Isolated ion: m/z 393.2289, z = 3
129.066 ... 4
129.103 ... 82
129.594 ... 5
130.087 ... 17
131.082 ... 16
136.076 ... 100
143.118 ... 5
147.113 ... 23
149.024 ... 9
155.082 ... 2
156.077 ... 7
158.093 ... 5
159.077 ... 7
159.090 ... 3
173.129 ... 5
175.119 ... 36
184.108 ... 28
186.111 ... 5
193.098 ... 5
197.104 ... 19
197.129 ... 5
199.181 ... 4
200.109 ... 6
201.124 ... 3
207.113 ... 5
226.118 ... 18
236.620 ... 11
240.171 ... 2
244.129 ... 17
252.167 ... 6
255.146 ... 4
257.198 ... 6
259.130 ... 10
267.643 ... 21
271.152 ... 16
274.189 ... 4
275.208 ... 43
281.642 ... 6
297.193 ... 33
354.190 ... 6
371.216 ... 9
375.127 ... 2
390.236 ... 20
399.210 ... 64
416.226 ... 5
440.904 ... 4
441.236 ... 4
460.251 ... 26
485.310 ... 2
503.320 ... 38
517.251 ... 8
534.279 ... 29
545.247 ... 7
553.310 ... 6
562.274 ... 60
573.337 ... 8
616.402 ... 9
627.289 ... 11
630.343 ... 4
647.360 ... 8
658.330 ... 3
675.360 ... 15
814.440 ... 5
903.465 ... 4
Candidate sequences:
1. (+57.02)-GRQYLLDKK (prob. 0.70)
Marked peaks:
129.066 ... 4 ?
129.103 ... 82 y1-18
129.594 ... 5 y2-17^2
130.087 ... 17 y1-17
131.082 ... 16 ?
136.076 ... 100 Y immonium
143.118 ... 5 ?
147.113 ... 23 y1
149.024 ... 9 ?
155.082 ... 2 ?
156.077 ... 7 ?
158.093 ... 5 ?
159.077 ... 7 ?
159.090 ... 3 ?
173.129 ... 5 ?
175.119 ... 36 ?
184.108 ... 28 ?
186.111 ... 5 ?
193.098 ... 5 ?
197.104 ... 19 ?
197.129 ... 5 ?
199.181 ... 4 ?
200.109 ... 6 b3^2
201.124 ... 3 ?
207.113 ... 5 ?
226.118 ... 18 ?
236.620 ... 11 ?
240.171 ... 2 ?
244.129 ... 17 int. DK
252.167 ... 6 y4^2
255.146 ... 4 ?
257.198 ... 6 y2-18
259.130 ... 10 ?
267.643 ... 21 ?
271.152 ... 16 b2
274.189 ... 4 ?
275.208 ... 43 y2
281.642 ... 6 b4^2
297.193 ... 33 ?
354.190 ... 6 ?
371.216 ... 9 a3
375.127 ... 2 ?
390.236 ... 20 y3
399.210 ... 64 b3
416.226 ... 5 ?
440.904 ... 4 ?
441.236 ... 4 ?
460.251 ... 26 ?
485.310 ... 2 y4-18
503.320 ... 38 y4
517.251 ... 8 ?
534.279 ... 29 a4
545.247 ... 7 b4-17
553.310 ... 6 ?
562.274 ... 60 b4
573.337 ... 8 ?
616.402 ... 9 y5
627.289 ... 11 ?
630.343 ... 4 ?
647.360 ... 8 a5
658.330 ... 3 b5-17
675.360 ... 15 b5
814.440 ... 5 ?
903.465 ... 4 b7

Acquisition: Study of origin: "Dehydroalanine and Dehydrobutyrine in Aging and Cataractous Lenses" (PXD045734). Source species: Homo sapiens. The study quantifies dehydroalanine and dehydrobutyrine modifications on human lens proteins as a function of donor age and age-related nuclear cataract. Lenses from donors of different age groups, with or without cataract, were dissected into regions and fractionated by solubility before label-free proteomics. Sample conditions: material: lens fiber cells; extract: urea-insoluble fraction; lens region: outer nucleus. The protease here was trypsin. Instrument: Q Exactive (fragmentation by HCD).